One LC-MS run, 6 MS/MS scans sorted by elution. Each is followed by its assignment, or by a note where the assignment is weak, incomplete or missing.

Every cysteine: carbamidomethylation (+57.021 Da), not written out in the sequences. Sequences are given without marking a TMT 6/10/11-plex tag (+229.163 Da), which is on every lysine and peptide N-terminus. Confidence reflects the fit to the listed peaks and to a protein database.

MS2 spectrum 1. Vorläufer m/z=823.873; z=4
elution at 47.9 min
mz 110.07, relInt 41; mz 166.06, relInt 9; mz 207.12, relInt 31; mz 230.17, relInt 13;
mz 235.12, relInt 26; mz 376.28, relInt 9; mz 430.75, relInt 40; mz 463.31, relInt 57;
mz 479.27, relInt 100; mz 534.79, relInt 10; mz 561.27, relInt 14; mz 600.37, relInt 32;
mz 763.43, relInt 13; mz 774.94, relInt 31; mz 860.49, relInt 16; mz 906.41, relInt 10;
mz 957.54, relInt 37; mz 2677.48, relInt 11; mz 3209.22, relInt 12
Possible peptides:
* DTDSTGS(+79.97)PDRDGM(+15.99)QPSPHEPPYHSK | unlikely, 35%
* DTDSTGSPDRDGM(+15.99)QPS(+79.97)PHEPPYHSK | unlikely, 30%
* DTDS(+79.97)TGSPDRDGM(+15.99)QPSPHEPPYHSK | unlikely, 15%
* DTDST(+79.97)GSPDRDGM(+15.99)QPSPHEPPYHSK | unlikely, 10%
Same sequence; the site is what is uncertain.
Peak assignments (first sequence): 110.07 (imm(H)), 207.12 (int(PH-CO)), 230.17 (cleaved tag), 235.12 (int(PH)), 376.28 (y1), 430.75 (y5++), 463.31 (y2), 479.27 (y6++), 534.79 (y7-H2O++), 561.27 (b3), 600.37 (y3), 763.43 (y4), 860.49 (y5), 957.54 (y6)

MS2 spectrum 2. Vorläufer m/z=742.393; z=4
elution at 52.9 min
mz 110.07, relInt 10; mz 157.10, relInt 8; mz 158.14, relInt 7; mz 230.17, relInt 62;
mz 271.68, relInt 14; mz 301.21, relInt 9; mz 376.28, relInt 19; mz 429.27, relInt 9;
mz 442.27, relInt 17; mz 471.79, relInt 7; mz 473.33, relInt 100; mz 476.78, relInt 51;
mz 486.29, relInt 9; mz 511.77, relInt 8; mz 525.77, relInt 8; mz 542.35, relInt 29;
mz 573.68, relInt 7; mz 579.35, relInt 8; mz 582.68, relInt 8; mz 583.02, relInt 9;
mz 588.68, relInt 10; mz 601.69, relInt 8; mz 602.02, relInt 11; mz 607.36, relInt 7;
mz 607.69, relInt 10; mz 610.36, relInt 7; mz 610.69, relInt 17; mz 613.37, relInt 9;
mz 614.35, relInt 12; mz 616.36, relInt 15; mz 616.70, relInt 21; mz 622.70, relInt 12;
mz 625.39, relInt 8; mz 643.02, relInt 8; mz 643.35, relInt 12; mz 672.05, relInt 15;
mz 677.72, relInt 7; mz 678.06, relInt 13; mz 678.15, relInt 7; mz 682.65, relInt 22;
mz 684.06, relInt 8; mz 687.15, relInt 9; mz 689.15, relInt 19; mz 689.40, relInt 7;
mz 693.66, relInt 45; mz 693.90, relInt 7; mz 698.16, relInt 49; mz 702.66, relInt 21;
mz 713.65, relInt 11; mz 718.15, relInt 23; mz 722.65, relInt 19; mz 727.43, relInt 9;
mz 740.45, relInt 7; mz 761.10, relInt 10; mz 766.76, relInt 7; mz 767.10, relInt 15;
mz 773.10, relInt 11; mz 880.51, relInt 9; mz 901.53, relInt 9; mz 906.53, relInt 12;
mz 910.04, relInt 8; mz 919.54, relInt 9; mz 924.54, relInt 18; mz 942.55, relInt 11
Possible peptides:
* AQGQIRS(+79.97)PTKTHTPSPTS(+79.97)PK | probable, 95%
Peak assignments: 110.07 (imm(H)), 230.17 (cleaved tag), 271.68 (y3-H3PO4++), 301.21 (b1), 376.28 (y1), 429.27 (b2), 442.27 (b6++), 473.33 (y2), 476.78 (b7-H3PO4++), 486.29 (b3), 525.77 (b7++), 542.35 (y3-H3PO4), 614.35 (b4), 727.43 (b5), 740.45 (y5-H3PO4), 924.54 (y7-H3PO4)

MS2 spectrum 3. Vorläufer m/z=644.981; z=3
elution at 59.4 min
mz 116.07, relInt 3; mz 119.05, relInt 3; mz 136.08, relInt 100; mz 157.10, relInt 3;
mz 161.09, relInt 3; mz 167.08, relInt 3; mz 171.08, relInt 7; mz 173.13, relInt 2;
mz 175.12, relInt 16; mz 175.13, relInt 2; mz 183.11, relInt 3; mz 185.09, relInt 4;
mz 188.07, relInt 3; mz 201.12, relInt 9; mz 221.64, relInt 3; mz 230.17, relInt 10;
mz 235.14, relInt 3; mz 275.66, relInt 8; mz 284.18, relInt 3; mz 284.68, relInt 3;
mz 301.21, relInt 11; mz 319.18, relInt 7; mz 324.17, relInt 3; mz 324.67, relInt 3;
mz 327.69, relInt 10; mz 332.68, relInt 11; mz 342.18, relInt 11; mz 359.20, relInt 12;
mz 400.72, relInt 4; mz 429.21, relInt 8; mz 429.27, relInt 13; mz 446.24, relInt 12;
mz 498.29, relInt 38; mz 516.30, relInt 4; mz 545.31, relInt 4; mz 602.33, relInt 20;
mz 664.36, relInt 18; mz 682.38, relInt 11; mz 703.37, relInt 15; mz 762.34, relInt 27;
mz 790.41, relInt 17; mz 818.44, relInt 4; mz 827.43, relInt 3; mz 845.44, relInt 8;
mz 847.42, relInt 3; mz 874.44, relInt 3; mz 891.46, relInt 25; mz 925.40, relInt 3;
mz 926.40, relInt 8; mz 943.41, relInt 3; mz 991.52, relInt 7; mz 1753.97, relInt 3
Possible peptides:
* AQS(+79.97)PSYVTSTGVSPSR | probable, 95%
* AQSPS(+79.97)YVTSTGVSPSR | unlikely, 5%
Same sequence; the site is what is uncertain.
Peak assignments (first sequence): 136.08 (imm(Y)), 157.10 (int(GV)), 167.08 (int(PS-H2O)), 173.13 (int(VT-CO)), 175.12 (y1), 183.11 (int(VT-H2O)), 185.09 (int(PS)), 201.12 (int(VT)), 230.17 (cleaved tag), 301.21 (b1), 342.18 (y3-NH3), 359.20 (y3), 429.21 (y4-NH3), 429.27 (b2), 446.24 (y4), 498.29 (b3-H3PO4), 545.31 (y5), 602.33 (y6), 682.38 (b5-H3PO4), 703.37 (y7), 762.34 (b5-H2O), 790.41 (y8), 845.44 (b6-H3PO4), 891.46 (y9), 925.40 (b6-H2O), 943.41 (b6)

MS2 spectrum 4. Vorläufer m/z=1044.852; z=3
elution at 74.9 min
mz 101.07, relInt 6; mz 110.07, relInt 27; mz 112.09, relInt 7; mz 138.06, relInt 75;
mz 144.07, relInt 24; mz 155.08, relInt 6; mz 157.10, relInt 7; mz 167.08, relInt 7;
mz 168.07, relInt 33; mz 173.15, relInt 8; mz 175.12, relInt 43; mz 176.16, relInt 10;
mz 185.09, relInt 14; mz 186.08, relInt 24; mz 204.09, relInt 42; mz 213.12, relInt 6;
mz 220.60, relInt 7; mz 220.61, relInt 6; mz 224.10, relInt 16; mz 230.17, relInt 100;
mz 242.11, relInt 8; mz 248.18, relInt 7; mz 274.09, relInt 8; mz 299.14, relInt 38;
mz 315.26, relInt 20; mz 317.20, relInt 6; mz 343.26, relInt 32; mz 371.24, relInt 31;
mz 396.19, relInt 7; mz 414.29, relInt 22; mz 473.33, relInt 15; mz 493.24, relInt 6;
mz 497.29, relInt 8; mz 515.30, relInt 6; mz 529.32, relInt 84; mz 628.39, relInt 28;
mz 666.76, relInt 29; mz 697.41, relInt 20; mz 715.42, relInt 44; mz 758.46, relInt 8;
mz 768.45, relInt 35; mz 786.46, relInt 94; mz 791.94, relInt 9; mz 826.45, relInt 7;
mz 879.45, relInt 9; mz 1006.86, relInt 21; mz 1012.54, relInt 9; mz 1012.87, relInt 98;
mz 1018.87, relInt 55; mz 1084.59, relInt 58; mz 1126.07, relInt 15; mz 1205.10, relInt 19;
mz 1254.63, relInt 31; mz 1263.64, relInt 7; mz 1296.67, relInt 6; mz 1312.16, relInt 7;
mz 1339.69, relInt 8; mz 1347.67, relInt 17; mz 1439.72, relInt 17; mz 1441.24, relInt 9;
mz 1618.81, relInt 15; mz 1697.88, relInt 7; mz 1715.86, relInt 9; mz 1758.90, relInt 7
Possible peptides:
* LADVSAPSGGPPPPHS(+79.97)PYSGPPSRGSPVR | possible, 50%
* LADVSAPSGGPPPPHSPYSGPPSRGS(+79.97)PVR | unlikely, 20%
* LADVSAPSGGPPPPHSPYSGPPS(+79.97)RGSPVR | unlikely, 5%
* LADVSAPSGGPPPPHSPYS(+79.97)GPPSRGSPVR | unlikely, 5%
Same sequence; the site is what is uncertain.
Peak assignments (first sequence): 110.07 (imm(H)), 112.09 (imm(R-NH3)), 175.12 (y1), 224.10 (int(PSG-H2O)), 230.17 (cleaved tag), 242.11 (int(PSG)), 299.14 (int(PSGG)), 315.26 (a1), 343.26 (b1), 371.24 (y3), 396.19 (int(PSGGP)), 414.29 (b2), 493.24 (int(PSGGPP)), 497.29 (y5-H2O), 515.30 (y5), 529.32 (b3), 628.39 (b4), 697.41 (b5-H2O), 715.42 (b5), 758.46 (a6), 768.45 (b6-H2O), 786.46 (b6), 1084.59 (b10), 1339.69 (y13-NH3)

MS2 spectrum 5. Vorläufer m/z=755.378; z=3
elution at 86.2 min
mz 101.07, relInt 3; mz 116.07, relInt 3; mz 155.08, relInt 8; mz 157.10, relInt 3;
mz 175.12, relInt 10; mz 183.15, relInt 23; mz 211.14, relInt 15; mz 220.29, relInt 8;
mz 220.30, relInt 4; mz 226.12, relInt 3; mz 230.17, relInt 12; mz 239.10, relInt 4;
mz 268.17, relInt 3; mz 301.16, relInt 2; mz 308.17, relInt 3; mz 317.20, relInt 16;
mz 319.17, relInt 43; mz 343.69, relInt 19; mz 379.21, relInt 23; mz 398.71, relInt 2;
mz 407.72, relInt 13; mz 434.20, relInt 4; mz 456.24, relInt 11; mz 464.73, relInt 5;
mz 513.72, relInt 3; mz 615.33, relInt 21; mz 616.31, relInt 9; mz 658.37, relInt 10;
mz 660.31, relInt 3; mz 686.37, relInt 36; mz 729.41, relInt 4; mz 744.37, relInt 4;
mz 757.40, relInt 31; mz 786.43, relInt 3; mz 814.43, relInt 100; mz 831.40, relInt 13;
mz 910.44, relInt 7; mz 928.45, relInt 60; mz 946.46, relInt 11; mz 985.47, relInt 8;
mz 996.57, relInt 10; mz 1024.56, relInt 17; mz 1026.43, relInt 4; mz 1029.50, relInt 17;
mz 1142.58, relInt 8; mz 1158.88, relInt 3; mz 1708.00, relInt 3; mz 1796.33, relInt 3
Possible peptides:
* SPSGGAAGPLLTPSQS(+79.97)LDGSR | probable, 95%
Peak assignments: 101.07 (imm(Q)), 155.08 (int(GP)), 175.12 (y1), 183.15 (int(PL-CO)), 211.14 (int(PL)), 226.12 (int(AGP)), 230.17 (cleaved tag), 268.17 (int(GPL)), 301.16 (y3-H2O), 317.20 (b1), 319.17 (y3), 434.20 (y4), 464.73 (y9-H3PO4++), 513.72 (y9++), 615.33 (b5), 616.31 (y6-H3PO4), 658.37 (a6), 686.37 (b6), 729.41 (a7), 744.37 (y7-H3PO4), 757.40 (b7), 786.43 (a8), 814.43 (b8), 831.40 (y8-H3PO4), 928.45 (y9-H3PO4), 996.57 (a10), 1024.56 (b10), 1026.43 (y9), 1029.50 (y10-H3PO4), 1142.58 (y11-H3PO4)

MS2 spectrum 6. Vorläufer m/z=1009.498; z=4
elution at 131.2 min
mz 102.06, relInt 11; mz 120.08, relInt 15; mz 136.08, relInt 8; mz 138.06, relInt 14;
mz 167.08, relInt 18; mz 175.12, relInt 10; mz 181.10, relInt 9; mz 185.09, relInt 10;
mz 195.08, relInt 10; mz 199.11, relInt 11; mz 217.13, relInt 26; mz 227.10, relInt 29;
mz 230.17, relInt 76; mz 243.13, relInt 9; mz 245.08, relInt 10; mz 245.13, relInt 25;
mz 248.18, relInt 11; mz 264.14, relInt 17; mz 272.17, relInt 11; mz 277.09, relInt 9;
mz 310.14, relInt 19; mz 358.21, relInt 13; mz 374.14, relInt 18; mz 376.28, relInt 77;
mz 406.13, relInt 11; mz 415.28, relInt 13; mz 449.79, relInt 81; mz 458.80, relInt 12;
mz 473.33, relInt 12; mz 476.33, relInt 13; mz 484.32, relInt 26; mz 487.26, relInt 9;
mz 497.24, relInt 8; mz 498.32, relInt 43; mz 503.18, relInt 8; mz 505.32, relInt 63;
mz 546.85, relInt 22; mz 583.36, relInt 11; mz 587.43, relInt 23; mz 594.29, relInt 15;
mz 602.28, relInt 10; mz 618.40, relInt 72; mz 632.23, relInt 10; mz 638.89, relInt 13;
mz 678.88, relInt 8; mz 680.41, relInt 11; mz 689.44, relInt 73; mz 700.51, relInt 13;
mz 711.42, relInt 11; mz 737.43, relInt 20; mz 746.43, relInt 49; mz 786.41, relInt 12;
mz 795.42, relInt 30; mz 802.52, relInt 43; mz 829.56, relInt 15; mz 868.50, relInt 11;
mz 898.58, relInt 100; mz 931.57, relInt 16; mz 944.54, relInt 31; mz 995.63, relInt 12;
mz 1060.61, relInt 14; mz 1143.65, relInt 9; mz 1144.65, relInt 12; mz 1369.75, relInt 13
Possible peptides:
* KLES(+79.97)PPPSTNPFLEDETT(+79.97)PEM(+15.99)EELALEK | likely, 80%
* KLES(+79.97)PPPSTNPFLEDET(+79.97)TPEM(+15.99)EELALEK | unlikely, 20%
Same sequence; the site is what is uncertain.
Peak assignments (first sequence): 102.06 (imm(E)), 120.08 (imm(F)), 167.08 (int(PS-H2O)), 185.09 (int(PS)), 199.11 (int(PE-CO)), 217.13 (int(PF-CO)), 227.10 (int(PE)), 230.17 (cleaved tag), 243.13 (int(LE)), 245.08 (int(ED)), 245.13 (int(PF)), 277.09 (int(EM(+15.99))), 358.21 (int(PFL)), 374.14 (int(PEM(+15.99))), 376.28 (y1), 406.13 (int(EM(+15.99)E)), 415.28 (b3++), 449.79 (b4-H3PO4++), 487.26 (int(PFLE)), 497.24 (int(PPSTN)), 498.32 (b5-H3PO4++), 503.18 (int(PEM(+15.99)E)), 505.32 (y2), 546.85 (b6-H3PO4++), 587.43 (b1), 594.29 (int(PPPSTN)), 602.28 (int(PFLED)), 618.40 (y3), 632.23 (int(PEM(+15.99)EE)), 638.89 (b8-H3PO4++), 678.88 (b8-H2O++), 689.44 (y4), 700.51 (b2), 746.43 (b10-H3PO4++), 786.41 (b10-H2O++), 795.42 (b10++), 802.52 (y5), 829.56 (b3), 868.50 (b12-H3PO4++), 898.58 (b4-H3PO4), 931.57 (y6), 995.63 (b5-H3PO4), 1060.61 (y7), 1143.65 (y8-CH4SO), 1144.65 (y8-CH4SO isotope), 1369.75 (y10-CH4SO)

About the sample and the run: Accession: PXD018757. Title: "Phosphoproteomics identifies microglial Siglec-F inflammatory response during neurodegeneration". The sample was obtained from Mus musculus. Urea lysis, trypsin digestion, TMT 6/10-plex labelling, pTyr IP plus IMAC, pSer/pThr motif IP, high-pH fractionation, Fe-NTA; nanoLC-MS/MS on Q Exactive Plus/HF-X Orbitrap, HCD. Sample details: method: TMT labelled, phosphopeptide enrichment, LC-MS/MS. The digest was prepared with trypsin. Fragmented by HCD.